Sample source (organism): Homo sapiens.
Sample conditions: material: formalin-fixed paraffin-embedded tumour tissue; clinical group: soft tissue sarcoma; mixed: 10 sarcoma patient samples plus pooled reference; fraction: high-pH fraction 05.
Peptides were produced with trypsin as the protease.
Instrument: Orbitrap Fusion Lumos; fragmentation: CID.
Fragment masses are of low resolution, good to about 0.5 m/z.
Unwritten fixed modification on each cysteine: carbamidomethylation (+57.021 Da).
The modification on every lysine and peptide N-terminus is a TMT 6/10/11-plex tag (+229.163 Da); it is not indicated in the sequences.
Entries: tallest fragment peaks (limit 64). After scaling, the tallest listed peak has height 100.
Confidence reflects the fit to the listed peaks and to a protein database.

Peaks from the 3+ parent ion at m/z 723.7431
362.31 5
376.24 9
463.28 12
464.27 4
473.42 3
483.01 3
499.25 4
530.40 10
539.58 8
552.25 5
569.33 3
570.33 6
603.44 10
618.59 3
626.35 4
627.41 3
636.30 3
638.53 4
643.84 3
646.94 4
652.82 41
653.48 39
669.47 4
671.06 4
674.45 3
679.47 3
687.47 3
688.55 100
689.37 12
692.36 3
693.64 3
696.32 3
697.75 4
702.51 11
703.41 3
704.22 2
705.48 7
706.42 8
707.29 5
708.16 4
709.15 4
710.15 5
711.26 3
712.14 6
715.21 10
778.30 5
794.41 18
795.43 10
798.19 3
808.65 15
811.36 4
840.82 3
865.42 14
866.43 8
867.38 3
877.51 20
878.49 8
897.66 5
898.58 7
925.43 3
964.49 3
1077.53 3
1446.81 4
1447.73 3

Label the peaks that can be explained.
- y(4)++, 362.31
- y(1), 376.24
- y(2), 463.28
- b(9)-H2O++, 530.40
- y(9)++ or b(10)++, 603.44
- y(3), 626.35
- b(4), 636.30
- b(11)-H2O++, 643.84
- y(10)++, 646.94
- b(11)++, 652.82
- b(12)++, 688.55
- y(11)++, 696.32
- y(4)-NH3, 706.42
- b(13)-H2O++ or b(13)-NH3++, 715.21
- b(6), 778.30
- y(5), 794.41
- y(5) isotope, 795.43
- y(6), 865.42
- y(6) isotope, 866.43
- b(7), 877.51
- b(7) isotope, 878.49
- b(9), 1077.53
- b(13), 1446.81
- b(13) isotope, 1447.73

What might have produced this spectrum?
{"DFGSAAVSLQVAAPYSK": "confident, 99%"}